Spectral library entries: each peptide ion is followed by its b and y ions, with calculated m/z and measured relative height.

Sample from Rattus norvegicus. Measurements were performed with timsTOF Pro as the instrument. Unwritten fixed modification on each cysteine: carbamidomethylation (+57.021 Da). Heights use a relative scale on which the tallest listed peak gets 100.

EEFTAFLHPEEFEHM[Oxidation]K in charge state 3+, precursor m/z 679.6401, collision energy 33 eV
• 259.092 = 26 (b2)
• 406.161 = 43 (b3)
• 560.250 = 25 (y4)
• 600.261 = 27 (y9++)
• 656.803 = 22 (y10++)
• 707.318 = 19 (y5)
• 725.314 = 25 (b6)
• 730.337 = 37 (y11++)
• 765.856 = 32 (y12++)
• 816.380 = 100 (y13++)
• 836.361 = 4 (y6)
• 889.914 = 60 (y14++)
• 954.435 = 9 (y15++)
• 965.403 = 19 (y7)
• 1062.456 = 16 (y8)
• 1199.515 = 4 (y9)
• 1201.552 = 27 (b10)

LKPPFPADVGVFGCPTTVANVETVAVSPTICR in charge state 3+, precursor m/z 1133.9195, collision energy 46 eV
• 549.281 = 89 (y4)
• 583.360 = 48 (b5)
• 646.334 = 65 (y5)
• 733.366 = 64 (y6)
• 832.435 = 62 (y7)
• 866.477 = 100 (b8)
• 903.472 = 62 (y8)
• 942.490 = 56 (b18++)
• 958.001 = 59 (y18++)
• 965.545 = 48 (b9)
• 978.008 = 54 (b19++)
• 1035.030 = 48 (b20++)
• 1084.564 = 86 (b21++)
• 1103.588 = 52 (y10)
• 1140.062 = 57 (y21++)
• 1149.085 = 71 (b22++)
• 1199.609 = 56 (b23++)
• 1232.630 = 44 (y11)
• 1249.143 = 30 (b24++)
• 1284.662 = 59 (b25++)
• 1325.725 = 49 (b13)
• 1331.699 = 10 (y12)
• 1334.196 = 98 (b26++)
• 1377.712 = 62 (b27++)
• 1445.742 = 63 (y13)

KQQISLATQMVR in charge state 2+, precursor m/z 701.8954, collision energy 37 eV
• 385.219 = 65 (b3)
• 405.228 = 21 (y3)
• 498.303 = 28 (b4)
• 533.286 = 4 (y4)
• 585.336 = 28 (b5)
• 634.334 = 44 (y5)
• 698.420 = 27 (b6)
• 705.371 = 81 (y6)
• 769.457 = 13 (b7)
• 818.455 = 53 (y7)
• 870.504 = 4 (b8)
• 905.487 = 100 (y8)
• 998.563 = 18 (b9)
• 1018.571 = 42 (y9)
• 1129.603 = 25 (b10)
• 1146.630 = 48 (y10)
• 1228.672 = 3 (b11)
• 1274.688 = 14 (y11)

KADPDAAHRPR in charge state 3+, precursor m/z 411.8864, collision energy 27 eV
• 272.172 = 16 (y2)
• 354.207 = 37 (y6++)
• 403.693 = 36 (b8++)
• 460.246 = 100 (y8++)
• 517.760 = 46 (y9++)
• 527.246 = 33 (b5)
• 553.279 = 39 (y10++)
• 565.332 = 23 (y4)
• 707.406 = 10 (y6)
• 806.379 = 25 (b8)
• 822.433 = 17 (y7)

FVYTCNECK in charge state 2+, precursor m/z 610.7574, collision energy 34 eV
• 247.144 = 100 (b2)
• 307.143 = 47 (y2)
• 436.186 = 80 (y3)
• 511.255 = 77 (b4)
• 550.229 = 83 (y4)
• 710.260 = 71 (y5)
• 811.307 = 79 (y6)
• 974.371 = 46 (y7)

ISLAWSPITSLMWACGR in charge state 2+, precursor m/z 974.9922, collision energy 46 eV
• 385.245 = 97 (b4)
• 649.287 = 55 (y5)
• 658.356 = 100 (b6)
• 780.328 = 70 (y6)
• 893.412 = 73 (y7)
• 1081.492 = 43 (y9)
• 1291.629 = 11 (y11)
• 1378.661 = 12 (y12)
• 1564.740 = 48 (y13)

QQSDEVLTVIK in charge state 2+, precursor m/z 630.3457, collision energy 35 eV
• 260.197 = 100 (y2)
• 460.313 = 78 (y4)
• 573.397 = 47 (y5)
• 672.465 = 82 (y6)
• 687.294 = 9 (b6)
• 801.508 = 39 (y7)
• 916.535 = 58 (y8)
• 1000.495 = 56 (b9)
• 1003.567 = 52 (y9)
• 1131.626 = 67 (y10)

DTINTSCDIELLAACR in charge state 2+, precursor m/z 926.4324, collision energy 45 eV
• 330.166 = 19 (b3)
• 335.150 = 18 (y2)
• 406.187 = 35 (y3)
• 444.209 = 30 (b4)
• 477.224 = 100 (y4)
• 545.257 = 28 (b5)
• 590.308 = 37 (y5)
• 632.289 = 15 (b6)
• 703.392 = 25 (y6)
• 832.435 = 30 (y7)
• 907.346 = 20 (b8)
• 945.519 = 21 (y8)
• 1020.430 = 3 (b9)
• 1060.546 = 16 (y9)
• 1149.473 = 9 (b10)
• 1220.576 = 13 (y10)
• 1262.557 = 5 (b11)
• 1307.608 = 21 (y11)
• 1408.656 = 12 (y12)
• 1522.699 = 22 (y13)

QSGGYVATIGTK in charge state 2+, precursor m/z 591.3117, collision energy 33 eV
• 216.098 = 11 (b2)
• 248.160 = 8 (y2)
• 273.119 = 5 (b3)
• 305.182 = 27 (y3)
• 330.141 = 7 (b4)
• 418.266 = 14 (y4)
• 493.204 = 6 (b5)
• 519.314 = 17 (y5)
• 590.351 = 100 (y6)
• 592.273 = 7 (b6)
• 663.310 = 6 (b7)
• 689.419 = 10 (y7)
• 764.357 = 3 (b8)
• 852.483 = 15 (y8)
• 909.504 = 14 (y9)
• 966.525 = 22 (y10)
• 1035.510 = 4 (b11)
• 1053.557 = 20 (y11)